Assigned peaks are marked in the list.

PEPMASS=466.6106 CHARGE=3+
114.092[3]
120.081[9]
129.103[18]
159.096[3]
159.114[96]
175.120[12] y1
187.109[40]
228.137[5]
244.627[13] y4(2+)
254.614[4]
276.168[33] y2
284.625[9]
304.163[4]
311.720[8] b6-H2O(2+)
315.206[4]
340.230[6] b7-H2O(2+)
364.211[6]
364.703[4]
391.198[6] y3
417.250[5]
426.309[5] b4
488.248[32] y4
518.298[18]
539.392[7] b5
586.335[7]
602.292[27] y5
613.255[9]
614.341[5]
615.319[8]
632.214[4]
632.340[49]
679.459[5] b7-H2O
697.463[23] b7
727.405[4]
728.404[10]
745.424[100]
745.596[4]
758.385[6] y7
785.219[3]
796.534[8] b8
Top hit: KILALTGVNPDTR [secure]
Theoretical neutral mass: 1396.8038 Da
Error: +4.4 ppm
Intensity explained: 30%
Cleavages seen: 9 of 12
Organism: Acididesulfobacillus acetoxydans
Neutral mass: 1396.810 Da
Apparently also in the isolation window: SVLNTLER, charge 2, m/z 466.27; its peaks: 187.109 [b2]; 304.163 [y2]; 417.250 [y3]; 518.298 [y4]; 632.340 [y5]; 745.424 [y6]

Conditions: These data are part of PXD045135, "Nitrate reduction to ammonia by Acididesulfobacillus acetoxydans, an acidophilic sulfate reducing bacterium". Sample from Acididesulfobacillus acetoxydans. Sample details: strain: DSM 29876; material: cells; medium: anoxic basal medium with glycerol and yeast extract; time: mid-exponential phase; treatment: sulfate as electron acceptor (20 mM sulfate). The digesting enzyme was trypsin. The peptide ions were fragmented by HCD; the mass spectrometer was Orbitrap Exploris 480.